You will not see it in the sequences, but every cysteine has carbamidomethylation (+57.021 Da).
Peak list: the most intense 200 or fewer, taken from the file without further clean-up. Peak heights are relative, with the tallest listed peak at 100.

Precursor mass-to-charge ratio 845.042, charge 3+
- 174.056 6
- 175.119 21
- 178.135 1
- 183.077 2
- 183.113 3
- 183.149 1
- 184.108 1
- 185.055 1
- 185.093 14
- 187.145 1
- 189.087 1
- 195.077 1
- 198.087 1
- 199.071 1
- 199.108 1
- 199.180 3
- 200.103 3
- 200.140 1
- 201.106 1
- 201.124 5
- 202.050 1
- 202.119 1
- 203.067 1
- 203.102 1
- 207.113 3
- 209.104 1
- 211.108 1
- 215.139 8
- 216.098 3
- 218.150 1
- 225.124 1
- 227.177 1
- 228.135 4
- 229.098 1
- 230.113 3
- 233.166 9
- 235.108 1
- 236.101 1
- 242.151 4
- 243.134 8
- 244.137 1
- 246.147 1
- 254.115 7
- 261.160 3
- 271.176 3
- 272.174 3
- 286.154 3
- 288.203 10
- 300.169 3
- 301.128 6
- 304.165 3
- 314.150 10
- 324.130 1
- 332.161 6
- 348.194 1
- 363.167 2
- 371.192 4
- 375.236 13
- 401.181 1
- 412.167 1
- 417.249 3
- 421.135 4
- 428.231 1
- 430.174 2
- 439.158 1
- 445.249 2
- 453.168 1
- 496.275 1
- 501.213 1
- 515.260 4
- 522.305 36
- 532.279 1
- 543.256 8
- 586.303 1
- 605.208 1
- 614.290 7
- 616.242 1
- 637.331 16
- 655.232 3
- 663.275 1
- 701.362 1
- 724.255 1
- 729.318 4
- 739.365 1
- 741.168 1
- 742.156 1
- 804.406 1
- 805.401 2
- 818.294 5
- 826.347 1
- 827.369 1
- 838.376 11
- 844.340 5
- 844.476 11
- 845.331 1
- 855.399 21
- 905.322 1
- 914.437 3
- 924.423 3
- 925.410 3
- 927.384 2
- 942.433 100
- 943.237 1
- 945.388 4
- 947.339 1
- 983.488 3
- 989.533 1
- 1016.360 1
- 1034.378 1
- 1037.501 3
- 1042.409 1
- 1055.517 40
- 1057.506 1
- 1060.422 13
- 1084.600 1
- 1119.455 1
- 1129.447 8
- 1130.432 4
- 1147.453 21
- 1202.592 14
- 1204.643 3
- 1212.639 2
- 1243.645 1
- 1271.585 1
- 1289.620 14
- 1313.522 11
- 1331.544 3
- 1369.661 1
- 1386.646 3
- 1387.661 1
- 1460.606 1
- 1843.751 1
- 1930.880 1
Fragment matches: 175.119 is y1 | 288.203 is y2 | 375.236 is y3 | 522.305 is y4 | 637.331 is y5 | 855.399 is y6 | 942.433 is y7 | 1055.517 is y8 | 1202.592 is y9 | 1289.620 is y10 | 243.134 is b2 | 543.256 is b4 | 614.290 is b5 | 729.318 is b6 | 945.388 is b8 | 1060.422 is b9 | 1147.453 is b10 | 1331.544 is b12 | 271.176 is y2-NH3 | 838.376 is y6-NH3 | 924.423 is y7-H2O | 925.410 is y7-NH3 | 1037.501 is y8-H2O | 225.124 is b2-H2O | 927.384 is b8-H2O | 1042.409 is b9-H2O | 1129.447 is b10-H2O | 1313.522 is b12-H2O | 1460.606 is b13-H2O | 215.139 is a2 | 515.260 is a4 | 586.303 is a5 | 1119.455 is a10 | 183.113 is int(LS-H2O) | 185.055 is int(DS-H2O) | 185.093 is int(SP) | 201.124 is int(LS) | 203.067 is int(DS) | 207.113 is int(SF-CO) | 209.104 is int(HA) | 233.166 is int(FL-CO) | 235.108 is int(SF) | 261.160 is int(FL) | 301.128 is int(YH) | 314.150 is int(PSF-H2O) | 324.130 is int(HAD) | 332.161 is int(PSF) | 348.194 is int(SFL) | 421.135 is int(SW[+31.9898]D) | 430.174 is int(EYH) | 439.158 is int(HADD) | 501.213 is int(EYHA) | 532.279 is int(PSFLS) | 244.137 is b2 isotope
ID: IEYHADDTDSPSFLSW[+31.9898]DFSLR [90%]
Formula: C113H157N27O40; Intensity explained: 77%; Bonds covered: 17 of 20; From protein: Biotin carboxylase (SMACR_09567, A0A8S8ZG96); Organism: Sordaria macrospora; Observed mass: 2532.104 Da

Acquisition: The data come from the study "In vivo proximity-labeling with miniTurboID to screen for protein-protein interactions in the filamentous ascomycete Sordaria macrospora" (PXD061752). Sample origin: Sordaria macrospora. Experimental condition: material: mycelium, biotin affinity-enriched proteins; medium: Biomalt maize medium. Digested with trypsin. The experiment used Q Exactive HF as its mass spectrometer. Peaks come from MaxQuant's processed lists, in which most multiply charged fragments are given as 1+.